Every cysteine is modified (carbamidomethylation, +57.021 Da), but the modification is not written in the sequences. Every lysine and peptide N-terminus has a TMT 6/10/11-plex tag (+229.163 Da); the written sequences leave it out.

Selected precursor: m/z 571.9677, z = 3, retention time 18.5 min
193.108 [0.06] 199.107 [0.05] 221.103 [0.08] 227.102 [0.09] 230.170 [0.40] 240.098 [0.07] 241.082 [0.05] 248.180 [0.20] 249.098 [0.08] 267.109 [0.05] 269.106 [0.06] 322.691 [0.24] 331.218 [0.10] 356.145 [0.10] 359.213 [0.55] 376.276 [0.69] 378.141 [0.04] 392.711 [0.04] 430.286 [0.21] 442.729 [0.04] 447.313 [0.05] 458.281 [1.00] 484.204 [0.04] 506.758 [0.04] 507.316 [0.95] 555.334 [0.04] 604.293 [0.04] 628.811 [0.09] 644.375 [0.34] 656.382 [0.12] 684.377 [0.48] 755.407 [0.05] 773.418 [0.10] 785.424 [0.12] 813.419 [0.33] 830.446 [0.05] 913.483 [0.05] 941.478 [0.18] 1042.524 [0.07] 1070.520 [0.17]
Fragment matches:
376.276 → y1 +K
507.316 → y2 +M
644.375 → y3 +H
322.691 → y3^2+
773.418 → y4 +E
628.811 → y8^2+
359.213 → b1 +E
458.281 → b2 +V
555.334 → b3 +P
684.377 → b4 +E
813.419 → b5 +E
941.478 → b6 +Q
1070.520 → b7 +E
604.293 → b8^2+ +H
755.407 → y4-H2O
442.729 → y5-NH3^2+
506.758 → y6-H2O^2+
331.218 → a1
430.286 → a2
656.382 → a4
785.424 → a5
913.483 → a6
1042.524 → a7
199.107 → PE-CO internal
227.102 → PE internal
249.098 → EH-H2O internal
267.109 → EH internal
269.106 → HM internal
356.145 → PEE internal
484.204 → PEEQ internal
230.170 → cleaved tag
Peptide matches:
1. EVPEEQEHMK, high
Modifications: only the fixed ones; Molecular formula: C68[13C]8H122N16[15N]2O24S; Intensity explained: 91%; Cleavages seen: 9 of 9; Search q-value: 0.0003; Protein's organism: Rattus norvegicus; Order not fixed by the main ion series: none

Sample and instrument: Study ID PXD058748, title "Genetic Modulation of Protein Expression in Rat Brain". Sample organism: Rattus norvegicus. Experimental condition: material: whole brain. Enzyme: trypsin. Mass spectrometer Orbitrap Fusion, fragmentation HCD.